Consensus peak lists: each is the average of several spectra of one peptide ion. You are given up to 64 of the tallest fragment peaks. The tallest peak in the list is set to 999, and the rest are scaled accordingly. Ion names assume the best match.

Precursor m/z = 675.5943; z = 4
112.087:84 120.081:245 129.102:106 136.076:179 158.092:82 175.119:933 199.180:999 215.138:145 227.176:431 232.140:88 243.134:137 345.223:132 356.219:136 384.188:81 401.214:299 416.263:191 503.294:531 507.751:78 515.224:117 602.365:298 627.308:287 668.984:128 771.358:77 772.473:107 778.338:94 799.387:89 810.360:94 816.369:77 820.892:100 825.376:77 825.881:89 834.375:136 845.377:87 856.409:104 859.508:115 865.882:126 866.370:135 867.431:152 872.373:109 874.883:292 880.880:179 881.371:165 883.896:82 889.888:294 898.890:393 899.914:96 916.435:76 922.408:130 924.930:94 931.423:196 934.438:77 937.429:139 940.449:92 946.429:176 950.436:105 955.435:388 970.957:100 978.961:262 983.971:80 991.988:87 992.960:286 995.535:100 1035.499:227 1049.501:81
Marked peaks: y1+ +R (175.12), y2+ +G (232.14), y3+ +L (345.22), y4+ +A (416.26), y5+ +S (503.29), y6+ +V (602.37), y8+ +GI (772.47), y9+ +S (859.51), y1-NH3+ (158.09), a2+ (129.10), imm. R-NH3 (112.09), imm. F (120.08)
Top hit: VGDFAVAVGNPFGLGQTATSGIVSALGR + a potassium ion in place of a proton (+37.956 Da) (site open), 0.90
Source protein: Periplasmic pH-dependent serine endoprotease DegQ (degQ, P39099)
Position in protein: 164-191

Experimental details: The sample was obtained from Escherichia coli. Precursor fragmentation: HCD.